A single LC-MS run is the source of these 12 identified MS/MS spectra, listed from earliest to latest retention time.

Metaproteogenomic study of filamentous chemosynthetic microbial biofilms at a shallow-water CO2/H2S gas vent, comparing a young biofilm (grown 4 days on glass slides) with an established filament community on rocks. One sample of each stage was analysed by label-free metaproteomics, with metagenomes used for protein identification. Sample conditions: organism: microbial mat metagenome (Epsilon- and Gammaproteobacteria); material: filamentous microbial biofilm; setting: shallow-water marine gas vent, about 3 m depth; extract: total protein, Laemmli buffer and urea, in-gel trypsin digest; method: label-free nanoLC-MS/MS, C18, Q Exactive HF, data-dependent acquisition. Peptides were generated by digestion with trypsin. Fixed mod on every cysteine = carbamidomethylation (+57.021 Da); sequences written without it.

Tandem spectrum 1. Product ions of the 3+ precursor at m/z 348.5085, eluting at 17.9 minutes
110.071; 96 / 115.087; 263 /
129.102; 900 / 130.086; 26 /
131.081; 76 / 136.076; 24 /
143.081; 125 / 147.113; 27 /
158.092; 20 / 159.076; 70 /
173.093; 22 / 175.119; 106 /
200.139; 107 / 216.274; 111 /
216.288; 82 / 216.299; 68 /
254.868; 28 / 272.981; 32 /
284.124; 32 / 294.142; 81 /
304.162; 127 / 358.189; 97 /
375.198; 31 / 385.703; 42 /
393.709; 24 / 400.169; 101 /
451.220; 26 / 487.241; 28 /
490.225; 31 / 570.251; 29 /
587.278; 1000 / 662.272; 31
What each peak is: {"y1 +R": 175.119, "y2 +E": 304.162, "y4 +GE": 490.225, "y5 +P": 587.278, "y5^2+": 294.142, "y6^2+ +K": 358.189, "y7^2+ +A": 393.709, "y8^2+ +D": 451.220, "b2 +AA": 143.081, "y1-NH3": 158.092, "y5-NH3": 570.251, "a2": 115.087, "AK internal": 200.139, "PGE internal": 284.124}
Suggested sequence: AADAKPGEER
ID confidence: very strong, 99%
Precursor error: -0.6 ppm
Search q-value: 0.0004
Precursor neutral mass: 1042.504 Da

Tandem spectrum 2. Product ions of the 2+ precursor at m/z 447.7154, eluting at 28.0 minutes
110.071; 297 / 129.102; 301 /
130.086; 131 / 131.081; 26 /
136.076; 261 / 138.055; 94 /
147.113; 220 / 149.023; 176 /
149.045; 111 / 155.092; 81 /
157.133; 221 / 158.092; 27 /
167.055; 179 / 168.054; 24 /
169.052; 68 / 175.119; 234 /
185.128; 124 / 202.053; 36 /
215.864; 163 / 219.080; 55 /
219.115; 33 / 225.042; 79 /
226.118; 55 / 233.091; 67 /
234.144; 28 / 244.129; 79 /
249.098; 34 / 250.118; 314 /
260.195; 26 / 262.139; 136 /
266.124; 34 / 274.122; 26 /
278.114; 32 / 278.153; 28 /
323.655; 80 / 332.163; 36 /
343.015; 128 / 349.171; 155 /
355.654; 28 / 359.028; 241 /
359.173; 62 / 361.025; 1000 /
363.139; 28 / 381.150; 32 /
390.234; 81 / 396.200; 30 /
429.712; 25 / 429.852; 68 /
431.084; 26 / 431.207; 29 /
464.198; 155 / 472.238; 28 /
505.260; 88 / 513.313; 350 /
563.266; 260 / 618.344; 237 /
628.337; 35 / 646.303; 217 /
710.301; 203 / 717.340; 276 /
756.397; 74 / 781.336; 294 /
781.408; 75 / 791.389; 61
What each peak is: {"y1 +K": 147.113, "y2 +D": 262.139, "y3 +S": 349.171, "y4 +D": 464.198, "y5 +V": 563.266, "y6 +M(+15.99)": 710.301, "y6^2+": 355.654, "y7 +A": 781.336, "b2 +LA": 185.128, "b3 +M(+15.99)": 332.163, "y1-H2O": 129.102, "y1-NH3": 130.086, "y2-H2O": 244.129, "y6-CH4SO": 646.303, "y6-CH4SO^2+": 323.655, "y7-CH4SO": 717.340, "a2": 157.133}
Suggested sequence: LAM(+15.99)VDSDK
ID confidence: very strong, 99%
Precursor error: -0.2 ppm
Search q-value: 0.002
Precursor neutral mass: 893.416 Da

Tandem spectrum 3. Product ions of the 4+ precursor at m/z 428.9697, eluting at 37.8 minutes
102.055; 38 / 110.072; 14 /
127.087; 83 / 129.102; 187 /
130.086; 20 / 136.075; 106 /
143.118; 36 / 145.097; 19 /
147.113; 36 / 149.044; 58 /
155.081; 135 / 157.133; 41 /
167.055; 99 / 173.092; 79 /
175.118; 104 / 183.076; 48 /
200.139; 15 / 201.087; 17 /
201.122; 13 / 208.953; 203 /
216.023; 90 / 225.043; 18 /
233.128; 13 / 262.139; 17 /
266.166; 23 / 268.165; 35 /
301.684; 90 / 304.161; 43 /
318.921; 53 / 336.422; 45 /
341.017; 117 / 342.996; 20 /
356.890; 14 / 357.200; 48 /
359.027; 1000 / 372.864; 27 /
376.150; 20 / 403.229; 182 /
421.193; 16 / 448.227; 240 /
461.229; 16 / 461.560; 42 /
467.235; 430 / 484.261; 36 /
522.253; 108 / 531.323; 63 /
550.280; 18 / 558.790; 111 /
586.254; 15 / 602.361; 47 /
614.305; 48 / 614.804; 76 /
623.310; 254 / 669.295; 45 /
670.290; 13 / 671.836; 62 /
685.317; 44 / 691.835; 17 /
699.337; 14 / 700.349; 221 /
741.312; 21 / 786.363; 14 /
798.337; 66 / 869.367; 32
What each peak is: {"y1 +R": 175.118, "y2 +E": 304.161, "y3 +V": 403.229, "y4 +K": 531.323, "y4^2+": 266.166, "y5 +A": 602.361, "y5^2+": 301.684, "y9^2+": 558.790, "y9^3+": 372.864, "y10^2+ +E": 623.310, "y11^2+ +P": 671.836, "y11^3+": 448.227, "y12^2+ +G": 700.349, "y12^3+": 467.235, "b2 +EA": 201.087, "y6-H2O^2+": 357.200, "y9-NH3^2+": 550.280, "y10-H2O^2+": 614.305, "y10-NH3^2+": 614.804, "y12-NH3^2+": 691.835, "b2-H2O": 183.076, "a1": 102.055, "a2": 173.092, "GP-CO internal": 127.087, "GP internal": 155.081, "AK internal": 200.139, "IGP internal": 268.165, "PENRDE internal": 741.312}
Suggested sequence: EAIGPENRDEAKVER
ID confidence: very strong, 99%
Precursor error: +0.4 ppm
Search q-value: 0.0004
Precursor neutral mass: 1711.850 Da

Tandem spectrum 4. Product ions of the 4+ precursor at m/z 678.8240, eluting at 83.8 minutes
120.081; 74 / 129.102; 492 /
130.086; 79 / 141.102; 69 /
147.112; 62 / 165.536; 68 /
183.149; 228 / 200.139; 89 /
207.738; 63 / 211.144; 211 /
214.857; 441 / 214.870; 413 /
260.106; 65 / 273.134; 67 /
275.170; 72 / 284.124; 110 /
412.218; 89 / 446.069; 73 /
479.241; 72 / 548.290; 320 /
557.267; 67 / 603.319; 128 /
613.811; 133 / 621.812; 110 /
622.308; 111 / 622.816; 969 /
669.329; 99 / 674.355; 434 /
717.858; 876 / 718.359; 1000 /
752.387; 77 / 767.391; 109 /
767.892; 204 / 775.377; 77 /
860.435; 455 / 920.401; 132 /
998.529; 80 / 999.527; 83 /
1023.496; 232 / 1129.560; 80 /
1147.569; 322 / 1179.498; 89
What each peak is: {"y5": 603.319, "y6 +A": 674.355, "y7 +W": 860.435, "y8 +Y": 1023.496, "y11^2+ +ADK": 669.329, "y12^2+ +P": 717.858, "y13^2+ +V": 767.391, "b8": 920.401, "b10 +MQ": 1179.498, "PAD internal": 284.124, "PADK internal": 412.218, "y12^2+ isotope": 718.359}
Suggested sequence: IEKDTM(+15.99)GEMQVPADKYWAAQTQR
ID confidence: strong, 85%
Precursor error: -0.5 ppm
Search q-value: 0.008
Precursor neutral mass: 2711.267 Da

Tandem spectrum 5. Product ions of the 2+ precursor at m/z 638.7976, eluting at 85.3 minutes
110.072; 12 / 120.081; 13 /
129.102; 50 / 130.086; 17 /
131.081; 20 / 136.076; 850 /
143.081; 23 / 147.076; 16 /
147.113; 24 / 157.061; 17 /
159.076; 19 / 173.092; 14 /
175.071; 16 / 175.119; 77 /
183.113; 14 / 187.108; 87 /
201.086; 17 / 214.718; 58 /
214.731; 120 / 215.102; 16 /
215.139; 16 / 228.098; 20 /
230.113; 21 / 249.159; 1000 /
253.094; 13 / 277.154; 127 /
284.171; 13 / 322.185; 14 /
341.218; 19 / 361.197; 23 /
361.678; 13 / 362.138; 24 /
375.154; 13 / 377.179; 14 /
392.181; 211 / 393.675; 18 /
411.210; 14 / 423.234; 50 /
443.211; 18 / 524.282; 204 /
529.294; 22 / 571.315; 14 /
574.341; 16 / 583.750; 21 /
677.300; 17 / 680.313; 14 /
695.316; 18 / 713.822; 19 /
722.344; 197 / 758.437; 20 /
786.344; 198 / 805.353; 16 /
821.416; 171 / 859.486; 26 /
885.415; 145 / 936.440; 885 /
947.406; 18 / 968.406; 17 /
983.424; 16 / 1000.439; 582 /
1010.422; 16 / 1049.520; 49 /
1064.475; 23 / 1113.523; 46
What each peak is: {"y1 +R": 175.119, "y2 +F": 322.185, "y3 +T": 423.234, "y4 +T": 524.282, "y6 +M(+15.99)D": 786.344, "y6^2+": 393.675, "y7 +V": 885.415, "y7^2+": 443.211, "y8 +D": 1000.439, "y9 +I": 1113.523, "b2 +YI": 277.154, "b3 +D": 392.181, "y6-CH4SO": 722.344, "y6-CH4SO^2+": 361.678, "y7-CH4SO": 821.416, "y7-CH4SO^2+": 411.210, "y8-CH4SO": 936.440, "y9-CH4SO": 1049.520, "a2": 249.159, "DV-CO internal": 187.108, "DV internal": 215.102, "DVM(+15.99) internal": 362.138, "imm F": 120.081, "imm Y": 136.076}
Suggested sequence: YIDVM(+15.99)DTTFR
ID confidence: very strong, 99%
Precursor error: +0.1 ppm
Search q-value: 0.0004
Precursor neutral mass: 1275.581 Da

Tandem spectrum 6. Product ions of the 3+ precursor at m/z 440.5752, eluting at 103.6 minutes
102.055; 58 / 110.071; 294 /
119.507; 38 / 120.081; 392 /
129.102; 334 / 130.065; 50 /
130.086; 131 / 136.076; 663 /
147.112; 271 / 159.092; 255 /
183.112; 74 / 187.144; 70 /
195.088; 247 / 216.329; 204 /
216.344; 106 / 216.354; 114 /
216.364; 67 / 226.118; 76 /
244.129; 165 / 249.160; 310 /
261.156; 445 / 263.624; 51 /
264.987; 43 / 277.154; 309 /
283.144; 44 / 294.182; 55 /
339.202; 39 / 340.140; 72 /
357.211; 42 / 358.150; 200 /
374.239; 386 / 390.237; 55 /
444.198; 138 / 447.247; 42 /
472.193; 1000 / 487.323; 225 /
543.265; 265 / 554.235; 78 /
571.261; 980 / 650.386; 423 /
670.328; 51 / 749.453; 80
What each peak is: {"y1 +K": 147.112, "y2 +N": 261.156, "y3 +L": 374.239, "y4 +L": 487.323, "y5 +Y": 650.386, "y6 +V": 749.453, "b2 +HG": 195.088, "b3 +Y": 358.150, "b4 +N": 472.193, "b5 +V": 571.261, "b6 +V": 670.328, "y1-H2O": 129.102, "y1-NH3": 130.086, "y2-NH3": 244.129, "y3-NH3": 357.211, "b3-H2O": 340.140, "b5-NH3": 554.235, "a4": 444.198, "a5": 543.265, "YL-CO internal": 249.160, "YL internal": 277.154, "YLL internal": 390.237, "imm H": 110.071, "imm Y": 136.076}
Suggested sequence: HGYNVVYLLNK
ID confidence: very strong, 99%
Precursor error: +0.3 ppm
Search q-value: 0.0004
Precursor neutral mass: 1318.704 Da

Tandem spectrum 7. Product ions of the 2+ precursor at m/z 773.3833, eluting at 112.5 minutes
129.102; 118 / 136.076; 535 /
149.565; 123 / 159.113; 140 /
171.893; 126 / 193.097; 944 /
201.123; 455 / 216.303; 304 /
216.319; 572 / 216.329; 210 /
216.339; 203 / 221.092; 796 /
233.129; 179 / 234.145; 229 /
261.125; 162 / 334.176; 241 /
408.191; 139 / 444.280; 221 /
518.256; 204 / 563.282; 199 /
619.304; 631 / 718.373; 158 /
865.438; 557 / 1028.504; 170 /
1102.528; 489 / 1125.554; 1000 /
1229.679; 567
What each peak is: {"y5": 619.304, "y6 +V": 718.373, "y7 +F": 865.438, "y9 +PY": 1125.554, "y9^2+": 563.282, "b2 +GY": 221.092, "b3 +L": 334.176, "b5 +SP": 518.256, "b9": 1028.504, "y1-H2O": 129.102, "a2": 193.097, "LS internal": 201.123, "PY-CO internal": 233.129, "PY internal": 261.125, "PYF internal": 408.191, "imm Y": 136.076}
Suggested sequence: GYLSPYFVTNQEK
ID confidence: very strong, 99%
Precursor error: +0.6 ppm
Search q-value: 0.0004
Precursor neutral mass: 1544.752 Da

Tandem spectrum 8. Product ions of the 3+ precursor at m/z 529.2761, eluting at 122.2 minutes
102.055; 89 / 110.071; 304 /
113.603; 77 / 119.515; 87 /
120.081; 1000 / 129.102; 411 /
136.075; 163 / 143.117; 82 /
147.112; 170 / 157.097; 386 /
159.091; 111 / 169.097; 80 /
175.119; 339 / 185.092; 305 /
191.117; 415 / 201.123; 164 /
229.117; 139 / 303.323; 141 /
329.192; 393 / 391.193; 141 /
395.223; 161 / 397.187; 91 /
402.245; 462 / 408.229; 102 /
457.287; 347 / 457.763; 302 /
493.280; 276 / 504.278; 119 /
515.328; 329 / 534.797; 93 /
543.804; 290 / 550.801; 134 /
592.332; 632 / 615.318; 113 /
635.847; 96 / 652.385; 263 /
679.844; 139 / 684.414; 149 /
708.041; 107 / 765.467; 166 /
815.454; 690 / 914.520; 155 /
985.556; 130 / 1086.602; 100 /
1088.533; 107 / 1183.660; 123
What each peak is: {"y1 +R": 175.119, "y3 +PG": 329.192, "y4 +K": 457.287, "y6 +NI": 684.414, "y7 +M": 815.454, "y7^2+": 408.229, "y8 +V": 914.520, "y8^2+": 457.763, "y9^2+ +W": 550.801, "y10^2+ +E": 615.318, "y11^2+ +E": 679.844, "imm E": 102.055, "imm W": 159.091}
Suggested sequence: GAVEEWVMNIKPGR
ID confidence: very strong, 98%
Precursor error: -1.1 ppm
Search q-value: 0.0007
Precursor neutral mass: 1584.806 Da

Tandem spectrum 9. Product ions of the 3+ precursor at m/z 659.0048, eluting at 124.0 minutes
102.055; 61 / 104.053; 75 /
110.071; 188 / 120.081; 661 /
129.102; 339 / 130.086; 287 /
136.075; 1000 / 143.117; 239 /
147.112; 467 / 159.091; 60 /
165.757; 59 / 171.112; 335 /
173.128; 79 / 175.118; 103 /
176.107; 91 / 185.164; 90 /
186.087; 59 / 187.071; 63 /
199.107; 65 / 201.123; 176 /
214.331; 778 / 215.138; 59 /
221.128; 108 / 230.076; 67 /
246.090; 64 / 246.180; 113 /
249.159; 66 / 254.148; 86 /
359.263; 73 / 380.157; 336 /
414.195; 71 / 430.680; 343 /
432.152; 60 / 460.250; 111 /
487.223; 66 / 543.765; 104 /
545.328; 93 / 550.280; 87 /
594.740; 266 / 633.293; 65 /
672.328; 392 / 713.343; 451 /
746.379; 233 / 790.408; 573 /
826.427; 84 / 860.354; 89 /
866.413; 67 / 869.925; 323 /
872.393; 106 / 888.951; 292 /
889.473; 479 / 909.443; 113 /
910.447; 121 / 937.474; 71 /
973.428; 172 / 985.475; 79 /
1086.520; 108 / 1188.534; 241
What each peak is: {"y1 +K": 147.112, "y2 +V": 246.180, "y3 +I": 359.263, "y5 +AD": 545.328, "y7 +MN": 790.408, "y8 +V": 889.473, "y16^2+": 888.951, "y17^2+ +P": 937.474, "b2 +TP": 199.107, "b8": 860.354, "b8^2+": 430.680, "b9 +L": 973.428, "b9^2+": 487.223, "b10 +L": 1086.520, "b10^2+": 543.765, "y1-H2O": 129.102, "y1-NH3": 130.086, "a2": 171.112, "NADI internal": 414.195, "MNAD internal": 432.152, "imm M": 104.053}
Suggested sequence: TPGMSRDDLLVMNADIVK
ID confidence: very strong, 99%
Precursor error: +0.6 ppm
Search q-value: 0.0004
Precursor neutral mass: 1973.993 Da

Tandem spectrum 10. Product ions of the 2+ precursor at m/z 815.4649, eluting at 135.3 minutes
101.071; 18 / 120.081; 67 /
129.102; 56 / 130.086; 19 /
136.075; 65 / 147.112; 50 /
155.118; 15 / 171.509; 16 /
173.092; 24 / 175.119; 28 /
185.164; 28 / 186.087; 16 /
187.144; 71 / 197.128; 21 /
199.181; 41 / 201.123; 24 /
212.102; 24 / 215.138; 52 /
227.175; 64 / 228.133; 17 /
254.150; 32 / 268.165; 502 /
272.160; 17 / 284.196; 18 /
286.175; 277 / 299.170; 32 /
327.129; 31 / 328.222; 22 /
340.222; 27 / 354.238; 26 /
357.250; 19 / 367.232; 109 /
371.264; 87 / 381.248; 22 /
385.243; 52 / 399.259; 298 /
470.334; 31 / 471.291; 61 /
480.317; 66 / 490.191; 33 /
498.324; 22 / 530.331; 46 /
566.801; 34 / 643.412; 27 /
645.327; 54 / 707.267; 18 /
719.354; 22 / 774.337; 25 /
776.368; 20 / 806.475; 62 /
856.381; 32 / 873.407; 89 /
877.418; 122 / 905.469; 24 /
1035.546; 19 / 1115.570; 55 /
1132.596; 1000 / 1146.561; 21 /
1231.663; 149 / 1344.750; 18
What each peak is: {"y1 +K": 147.112, "y5": 530.331, "y6 +L": 643.412, "y7 +Y": 806.475, "y9 +ND": 1035.546, "y10 +P": 1132.596, "y10^2+": 566.801, "y11 +V": 1231.663, "y12 +L": 1344.750, "b2 +AT": 173.092, "b3 +I": 286.175, "b4 +L": 399.259, "b5 +V": 498.324, "y1-H2O": 129.102, "y1-NH3": 130.086, "y10-NH3": 1115.570, "b3-H2O": 268.165, "b4-H2O": 381.248, "b5-H2O": 480.317, "a4": 371.264, "a5": 470.334, "TI-CO internal": 187.144, "VP internal": 197.128, "IL-CO internal": 199.181, "PN internal": 212.102, "TI internal": 215.138, "IL internal": 227.175, "PND internal": 327.129, "TIL internal": 328.222, "PNDY internal": 490.191, "imm Y": 136.075}
Suggested sequence: ATILVPNDYLGNVIK
ID confidence: very strong, 99%
Precursor error: +0.9 ppm
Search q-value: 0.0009
Precursor neutral mass: 1628.915 Da

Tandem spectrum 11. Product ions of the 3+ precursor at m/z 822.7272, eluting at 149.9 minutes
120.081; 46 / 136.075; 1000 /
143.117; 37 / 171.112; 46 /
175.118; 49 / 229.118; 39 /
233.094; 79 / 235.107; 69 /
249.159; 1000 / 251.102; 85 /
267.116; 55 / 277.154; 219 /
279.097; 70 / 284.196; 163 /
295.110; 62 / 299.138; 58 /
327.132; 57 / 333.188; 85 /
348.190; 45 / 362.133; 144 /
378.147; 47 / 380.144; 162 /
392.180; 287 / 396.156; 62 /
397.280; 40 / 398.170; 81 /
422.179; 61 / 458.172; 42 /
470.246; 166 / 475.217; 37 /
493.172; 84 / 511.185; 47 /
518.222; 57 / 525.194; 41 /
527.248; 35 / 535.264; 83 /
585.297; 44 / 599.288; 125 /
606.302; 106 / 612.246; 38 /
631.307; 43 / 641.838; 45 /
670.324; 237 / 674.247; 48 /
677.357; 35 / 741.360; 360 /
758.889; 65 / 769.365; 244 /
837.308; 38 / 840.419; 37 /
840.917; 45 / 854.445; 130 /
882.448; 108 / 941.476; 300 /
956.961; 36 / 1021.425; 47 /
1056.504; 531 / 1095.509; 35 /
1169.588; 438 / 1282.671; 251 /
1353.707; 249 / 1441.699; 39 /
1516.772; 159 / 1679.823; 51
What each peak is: {"y1 +R": 175.118, "y3 +SA": 333.188, "y4 +H": 470.246, "y5 +E": 599.288, "y6 +A": 670.324, "y7 +A": 741.360, "y8 +L": 854.445, "y9 +S": 941.476, "y10 +D": 1056.504, "y11 +L": 1169.588, "y11^2+": 585.297, "y12 +L": 1282.671, "y12^2+": 641.838, "y13 +A": 1353.707, "y13^2+": 677.357, "y14 +Y": 1516.772, "y14^2+": 758.889, "y15 +Y": 1679.823, "y15^2+": 840.419, "y19^2+": 1095.509, "b2 +YI": 277.154, "b3 +D": 392.180, "a2": 249.159, "ID internal": 229.118, "TM internal": 233.094, "YA internal": 235.107, "DY-CO internal": 251.102, "MY-CO internal": 267.116, "DY internal": 279.097, "MY internal": 295.110, "YY-CO internal": 299.138, "YY internal": 327.132, "YAL internal": 348.190, "DYT-H2O internal": 362.133, "YTM-H2O internal": 378.147, "DYT internal": 380.144, "YTM internal": 396.156, "YYA internal": 398.170, "MYY internal": 458.172, "DYTM internal": 511.185, "imm Y": 136.075, "y15^2+ isotope": 840.917}
Suggested sequence: YIDYTMYYALLDSLAAEHSAR
ID confidence: very strong, 99%
Precursor error: +1.0 ppm
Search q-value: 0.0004
Precursor neutral mass: 2465.160 Da

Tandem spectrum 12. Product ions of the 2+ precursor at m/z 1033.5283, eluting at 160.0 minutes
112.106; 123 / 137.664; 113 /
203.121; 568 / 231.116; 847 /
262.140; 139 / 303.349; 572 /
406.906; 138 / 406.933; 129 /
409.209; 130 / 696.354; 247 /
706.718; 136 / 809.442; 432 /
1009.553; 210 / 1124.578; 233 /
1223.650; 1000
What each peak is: {"y2 +DK": 262.140, "y3 +F": 409.209, "y6 +SSI": 696.354, "y7 +I": 809.442, "y9 +TV": 1009.553, "y10 +D": 1124.578, "y11 +V": 1223.650, "b2 +MV": 231.116, "a2": 203.121}
Suggested sequence: MVIDGGNGVVDTVISSIFDK
ID confidence: strong, 90%
Precursor error: +0.9 ppm
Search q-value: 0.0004
Precursor neutral mass: 2065.042 Da